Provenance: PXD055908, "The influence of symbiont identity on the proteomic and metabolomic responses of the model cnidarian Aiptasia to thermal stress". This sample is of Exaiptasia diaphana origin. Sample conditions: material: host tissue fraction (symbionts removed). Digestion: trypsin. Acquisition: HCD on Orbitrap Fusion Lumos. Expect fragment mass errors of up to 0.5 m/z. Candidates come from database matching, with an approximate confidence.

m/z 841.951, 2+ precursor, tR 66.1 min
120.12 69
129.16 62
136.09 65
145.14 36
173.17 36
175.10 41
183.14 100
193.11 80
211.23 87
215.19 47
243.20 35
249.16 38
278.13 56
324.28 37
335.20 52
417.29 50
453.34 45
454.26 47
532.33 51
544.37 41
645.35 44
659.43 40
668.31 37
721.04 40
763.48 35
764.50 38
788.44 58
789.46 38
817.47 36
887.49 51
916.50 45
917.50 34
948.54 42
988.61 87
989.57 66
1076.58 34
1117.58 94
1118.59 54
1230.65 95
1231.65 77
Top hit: EIPILETVEDIQQR
Probability correct: 99%
Other contenders: none
PTMs: none
Formula: C73H123N19O26
Theoretical neutral mass: 1681.8887 Da
Explained intensity: 41%
Cleavages seen: 9 of 13
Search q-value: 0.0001
From protein: Spectrin alpha chain (A0A913XIN2)
Position in protein: 9-22
Precursor neutral mass: 1681.887 Da
Order not fixed by the main ion series: E1-I2, P3-I4, I11-Q13
Fragment annotation: y1 +R (175.10), y4 +IQQ (544.37), y5 +D (659.43), y6 +E (788.44), y7 +V (887.49), y8 +T (988.61), y9 +E (1117.58), y10 +L (1230.65), y12^2 +PI (721.04), b2 +EI (243.20), b4 +PI (453.34), a2 (215.19), y8 isotope (989.57), y9 isotope (1118.59), y10 isotope (1231.65)